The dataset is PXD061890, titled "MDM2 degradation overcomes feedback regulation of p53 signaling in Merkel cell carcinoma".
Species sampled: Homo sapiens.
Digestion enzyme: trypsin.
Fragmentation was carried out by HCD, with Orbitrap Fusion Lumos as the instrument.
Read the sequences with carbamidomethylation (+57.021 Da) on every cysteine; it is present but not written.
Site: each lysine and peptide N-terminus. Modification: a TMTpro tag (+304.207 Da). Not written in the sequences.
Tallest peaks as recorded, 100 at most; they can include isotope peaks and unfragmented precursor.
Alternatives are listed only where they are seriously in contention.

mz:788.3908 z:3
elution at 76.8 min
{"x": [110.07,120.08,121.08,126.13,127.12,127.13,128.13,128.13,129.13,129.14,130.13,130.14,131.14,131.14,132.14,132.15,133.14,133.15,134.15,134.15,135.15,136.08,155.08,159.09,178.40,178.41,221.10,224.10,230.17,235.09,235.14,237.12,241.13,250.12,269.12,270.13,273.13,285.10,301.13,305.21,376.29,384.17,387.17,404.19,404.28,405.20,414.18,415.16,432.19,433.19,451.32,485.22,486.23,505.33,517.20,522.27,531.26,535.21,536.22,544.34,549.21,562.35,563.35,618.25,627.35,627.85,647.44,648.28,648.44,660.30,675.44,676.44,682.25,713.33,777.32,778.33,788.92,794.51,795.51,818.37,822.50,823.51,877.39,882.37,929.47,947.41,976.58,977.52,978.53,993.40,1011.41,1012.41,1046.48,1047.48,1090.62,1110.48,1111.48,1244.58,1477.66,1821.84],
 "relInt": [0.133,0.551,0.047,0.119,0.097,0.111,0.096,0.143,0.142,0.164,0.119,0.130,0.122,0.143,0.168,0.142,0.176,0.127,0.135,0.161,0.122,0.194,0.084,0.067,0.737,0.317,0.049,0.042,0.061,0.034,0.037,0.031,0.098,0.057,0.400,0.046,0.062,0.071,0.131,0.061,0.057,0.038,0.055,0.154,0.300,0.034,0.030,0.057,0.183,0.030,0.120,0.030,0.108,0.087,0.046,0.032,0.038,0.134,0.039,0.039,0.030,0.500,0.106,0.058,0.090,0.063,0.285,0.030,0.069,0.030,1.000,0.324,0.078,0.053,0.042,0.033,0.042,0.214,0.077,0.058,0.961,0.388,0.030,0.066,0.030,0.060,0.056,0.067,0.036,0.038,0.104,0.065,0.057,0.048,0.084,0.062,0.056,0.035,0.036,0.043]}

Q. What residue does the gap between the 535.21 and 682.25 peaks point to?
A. The two peaks differ by 147.04; this matches methionine (M) with oxidation, residue mass 147.04.

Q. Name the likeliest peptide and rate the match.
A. VTGLFPGNYVESIM(ox)HYTD (confidence 99%)

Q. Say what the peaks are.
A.
immonium H 110.07
immonium F 120.08
immonium F iso1 121.08
reporter 126.13
reporter 127.12
reporter 127.13
reporter 128.13
reporter 128.13
reporter 129.13
reporter 129.14
reporter 130.13
reporter 130.14
reporter 131.14
reporter 131.14
reporter 132.14
reporter 132.15
reporter 133.14
reporter 133.15
reporter 134.15
reporter 134.15
reporter 135.15
immonium Y 136.08
int(PG) 155.08
y2 235.09
int(PGN) 269.12
int(PGN) iso1 270.13
int(HY-CO) 273.13
int(M(ox)H) 285.10
int(HY) 301.13
cleaved tag 305.21
a1 376.29
b1 404.28
int(PGNY) 432.19
int(PGNY) iso1 433.19
int(SIM(ox)H) 485.22
b2 505.33
y4-H2O 517.20
int(PGNYV) 531.26
y4 535.21
y4 iso1 536.22
b3-H2O 544.34
int(M(ox)HYT) 549.21
b3 562.35
b3 iso1 563.35
y5-CH4SO 618.25
a4 647.44
a4 iso1 648.44
int(PGNYVE) 660.30
b4 675.44
b4 iso1 676.44
y5 682.25
y6-H2O 777.32
y6-H2O iso1 778.33
a5 794.51
a5 iso1 795.51
y7-CH4SO 818.37
b5 822.50
b5 iso1 823.51
y7 882.37
y8-CH4SO 947.41
b7 976.58
y8-H2O 993.40
y8 1011.41
y8 iso1 1012.41
y9-CH4SO 1046.48
y9-CH4SO iso1 1047.48
b8 1090.62
y9 1110.48
y9 iso1 1111.48
y13-CH4SO 1477.66

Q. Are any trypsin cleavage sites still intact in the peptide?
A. No missed cleavages.

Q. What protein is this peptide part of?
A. Abl interactor 1 (ABI1, Q8IZP0), residues 491 to 508.

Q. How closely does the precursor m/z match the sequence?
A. The deviation from the calculated m/z of 788.3898 is +1.3 ppm.